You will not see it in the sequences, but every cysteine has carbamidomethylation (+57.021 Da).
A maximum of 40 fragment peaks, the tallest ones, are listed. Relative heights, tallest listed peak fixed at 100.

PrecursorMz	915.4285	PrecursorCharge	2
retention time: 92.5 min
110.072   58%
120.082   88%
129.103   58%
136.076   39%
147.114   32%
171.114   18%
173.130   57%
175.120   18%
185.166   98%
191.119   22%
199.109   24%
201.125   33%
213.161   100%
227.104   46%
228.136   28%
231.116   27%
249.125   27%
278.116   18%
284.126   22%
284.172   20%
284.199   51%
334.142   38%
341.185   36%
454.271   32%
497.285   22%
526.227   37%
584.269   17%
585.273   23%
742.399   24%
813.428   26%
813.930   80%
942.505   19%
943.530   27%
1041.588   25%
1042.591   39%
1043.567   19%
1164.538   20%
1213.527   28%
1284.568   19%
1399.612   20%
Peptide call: IVAFDASTDDEENYLK (prob. 90%)
Chemical formula: C80H120N18O31 | Calculated monoisotopic mass: 1828.8367 Da | Precursor error: +3.1 ppm | Intensity explained: 38% | Bond coverage: 5 of 15 | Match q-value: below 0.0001 | Protein: Very-long-chain 3-oxoacyl-CoA reductase (CAALFM_CR06070WA, Q59V93) | Residues: 115-130 | Measured neutral mass: 1828.842 Da | Stretches of unproven order: I1-V2, F4-D5, S7-L15
Labelled peaks:
120.082,Imm-F
129.103,y1-H2O
136.076,Imm-Y
147.114,y1
185.166,a2
213.161,b2
284.199,b3
334.142,internal AFD
1213.527,y10
1284.568,y11

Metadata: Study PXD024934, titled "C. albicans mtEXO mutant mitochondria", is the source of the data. The sample under study is from Candida albicans. Experimental condition: material: isolated mitochondria; extract: FASP trypsin digest. The protease here was trypsin. Acquisition details: instrument LTQ Orbitrap Elite, fragmentation HCD.